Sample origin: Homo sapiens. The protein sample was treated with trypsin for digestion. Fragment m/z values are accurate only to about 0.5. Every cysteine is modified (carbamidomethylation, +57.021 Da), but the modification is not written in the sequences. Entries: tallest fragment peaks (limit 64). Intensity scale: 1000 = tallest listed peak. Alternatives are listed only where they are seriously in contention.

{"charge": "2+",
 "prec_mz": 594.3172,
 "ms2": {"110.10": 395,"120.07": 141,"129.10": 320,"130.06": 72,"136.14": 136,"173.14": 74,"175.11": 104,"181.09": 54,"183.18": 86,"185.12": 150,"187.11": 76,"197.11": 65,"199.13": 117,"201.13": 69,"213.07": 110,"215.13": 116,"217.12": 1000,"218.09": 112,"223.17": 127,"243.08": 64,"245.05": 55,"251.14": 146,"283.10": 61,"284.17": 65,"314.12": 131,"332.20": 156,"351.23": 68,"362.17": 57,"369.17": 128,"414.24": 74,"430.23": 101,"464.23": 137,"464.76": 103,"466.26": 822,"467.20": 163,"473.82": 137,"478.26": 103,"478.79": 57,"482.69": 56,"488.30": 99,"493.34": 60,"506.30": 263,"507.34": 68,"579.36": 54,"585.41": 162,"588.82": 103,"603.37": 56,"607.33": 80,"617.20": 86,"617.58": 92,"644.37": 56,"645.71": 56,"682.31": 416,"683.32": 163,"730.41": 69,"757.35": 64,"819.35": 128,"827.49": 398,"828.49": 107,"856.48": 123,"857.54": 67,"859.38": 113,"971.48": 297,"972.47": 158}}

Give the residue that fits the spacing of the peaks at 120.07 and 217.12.
The distance between the peaks is 97.05, which fits the residue mass of proline (P), 97.05.

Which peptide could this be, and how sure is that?
1) KYTLPPGVDPT [confident]

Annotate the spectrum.
y1 at 120.07 | imm. Y at 136.14 | y2-18 at 199.13 | y2 at 217.12 | y3-18 at 314.12 | y3 at 332.20 | y4-17 at 414.24 | a4 at 478.26 | b4-18 or y5 at 488.30 | b4 at 506.30 | b4 13C at 507.34 | b5 at 603.37 | y7 at 682.31 | y7 13C at 683.32 | b7 at 757.35 | b8 at 856.48 | b8 13C at 857.54 | b9 at 971.48 | b9 13C at 972.47

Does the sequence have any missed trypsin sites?
1; cleavage was missed after K1.